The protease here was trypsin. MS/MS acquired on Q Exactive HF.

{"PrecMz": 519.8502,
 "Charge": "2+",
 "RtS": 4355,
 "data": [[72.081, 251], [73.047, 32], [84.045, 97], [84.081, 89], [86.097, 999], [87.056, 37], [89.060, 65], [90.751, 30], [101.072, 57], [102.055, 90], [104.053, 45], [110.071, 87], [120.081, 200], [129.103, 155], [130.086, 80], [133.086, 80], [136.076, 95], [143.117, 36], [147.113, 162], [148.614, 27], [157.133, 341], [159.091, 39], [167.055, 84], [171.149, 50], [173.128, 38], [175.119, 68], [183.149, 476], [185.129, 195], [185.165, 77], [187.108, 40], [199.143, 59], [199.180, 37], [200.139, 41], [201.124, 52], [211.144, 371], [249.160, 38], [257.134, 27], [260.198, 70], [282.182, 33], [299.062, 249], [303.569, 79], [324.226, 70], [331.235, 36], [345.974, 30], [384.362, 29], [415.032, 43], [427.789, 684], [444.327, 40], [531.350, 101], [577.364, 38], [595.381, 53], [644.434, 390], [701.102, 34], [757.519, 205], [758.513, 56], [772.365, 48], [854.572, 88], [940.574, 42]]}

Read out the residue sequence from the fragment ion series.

The neutral mass is 1037.686 Da for the 2+ precursor at m/z 519.8502.

Beginning at water plus a proton (19.018), read the y ions from the C-terminus:
y1 147.113: +128.095 = K
y2 260.198: +113.085 = L/I
y3 331.235: +71.037 = A
y5 531.350: +200.115 = a gap that may be L/I + S, or T + V (this step gives no order)
y6 644.434: +113.084 = L/I
y7 757.519: +113.085 = L/I
y8 854.572: +97.053 = P
From the last y ion up to MH+: 184.12 = a gap that may be A + L/I (this step gives no order)

b series | from N-terminus | start H+ (1.007):
b2 185.129: +184.122 = a gap that may be A + L/I (this step gives no order)
b3 282.182: +97.053 = P
b 595.381: +313.199 = a gap, not read here

b 595.381 plus y 531.350 differs from the neutral mass plus two protons by 87.03 = S
b 595.381 plus y 331.235 differs from the neutral mass plus two protons by 113.08 = L/I

Together the steps give (184.122 Da)PLLSLALK, with each open stretch written as its mass. Leu and Ile weigh the same, so both are written L.

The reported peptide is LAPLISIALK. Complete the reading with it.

LA weighs 184.121, for the gap of 184.122.
Calculated mass 1037.685 Da; observed 1037.686 Da.

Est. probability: 99%
Interpreted peaks:
- 86.097: imm L/I
- 427.789: y8(2+)
- 183.149: internal PL-CO
- 644.434: y6
- 211.144: internal PL
- 157.133: a2
- 757.519: y7
- 185.129: b2
- 147.113: y1
- 129.103: y1-H2O
- 531.350: y5
- 84.081: imm K-NH3
- 854.572: y8
- 130.086: y1-NH3
- 260.198: y2
- 324.226: internal PLI
- 595.381: b6
- 201.124: internal IS
- 173.128: internal IS-CO
- 331.235: y3
- 282.182: b3